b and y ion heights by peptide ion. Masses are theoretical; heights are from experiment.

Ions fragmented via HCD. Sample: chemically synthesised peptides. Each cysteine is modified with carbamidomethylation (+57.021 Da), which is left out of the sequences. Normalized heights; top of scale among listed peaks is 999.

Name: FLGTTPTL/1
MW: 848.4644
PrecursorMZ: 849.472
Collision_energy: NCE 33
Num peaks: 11
132.102 10 y1
233.150 134 y2
261.160 283 b2
318.181 139 b3
330.202 999 y3
419.229 41 b4
431.250 200 y4
520.277 45 b5
617.329 4 b6
702.403 8 y7
718.377 14 b7

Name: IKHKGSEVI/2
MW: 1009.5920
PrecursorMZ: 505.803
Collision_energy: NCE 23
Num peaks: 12
132.102 80 y1
231.170 112 y2
242.186 400 b2
385.214 147 y7 2+
440.256 937 b8 2+
449.261 259 y8 2+
507.340 83 b4
632.361 84 y6
769.420 999 y7
780.436 173 b7
879.505 88 b8
897.515 86 y8

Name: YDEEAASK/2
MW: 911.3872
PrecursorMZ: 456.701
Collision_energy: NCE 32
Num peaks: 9
147.113 114 y1
234.145 368 y2
279.098 272 b2
305.182 248 y3
376.219 300 y4
408.140 31 b3
505.262 231 y5
634.304 604 y6
749.331 999 y7